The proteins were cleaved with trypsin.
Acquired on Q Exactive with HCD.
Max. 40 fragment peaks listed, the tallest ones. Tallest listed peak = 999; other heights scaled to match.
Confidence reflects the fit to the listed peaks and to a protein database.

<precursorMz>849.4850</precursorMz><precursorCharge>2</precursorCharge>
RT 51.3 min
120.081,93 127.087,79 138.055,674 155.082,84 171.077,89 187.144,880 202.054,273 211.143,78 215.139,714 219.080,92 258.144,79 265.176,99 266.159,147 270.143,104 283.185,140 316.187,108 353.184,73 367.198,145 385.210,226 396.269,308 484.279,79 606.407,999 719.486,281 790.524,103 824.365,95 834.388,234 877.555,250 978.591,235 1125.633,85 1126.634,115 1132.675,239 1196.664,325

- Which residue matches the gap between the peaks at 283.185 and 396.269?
  The peaks are 113.084 apart, matching leucine or isoleucine (L/I) with residue mass 113.084.

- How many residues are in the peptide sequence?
  It has 16 residues.

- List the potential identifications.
  TITSVAM(+15.99)TSALPIIQK(+8.01), probability 99%

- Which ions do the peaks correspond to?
  y2 = 283.185 | y3 = 396.269 | y5 = 606.407 | y6 = 719.486 | y7 = 790.524 | y8 = 877.555 | y9 = 978.591 | y10 = 1125.633 | y11 = 1196.664 | b2 = 215.139 | b3 = 316.187 | y2-H2O = 265.176 | y2-NH3 = 266.159 | y11-CH4SO = 1132.675 | b4-H2O = 385.210 | b5-H2O = 484.279 | a2 = 187.144 | LP internal = 211.143 | AM(+15.99) internal = 219.080 | SVA internal = 258.144 | y10+i = 1126.634

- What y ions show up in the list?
  y2, y3, y5, y6, y7, y8, y9, y10 and y11.

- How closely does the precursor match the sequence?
  Referenced to the computed m/z of 849.4835, the error is +1.8 ppm.

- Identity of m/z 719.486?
  m/z 719.486 is due to y6, that is, the last 6 residues (LPIIQK), charge 1+.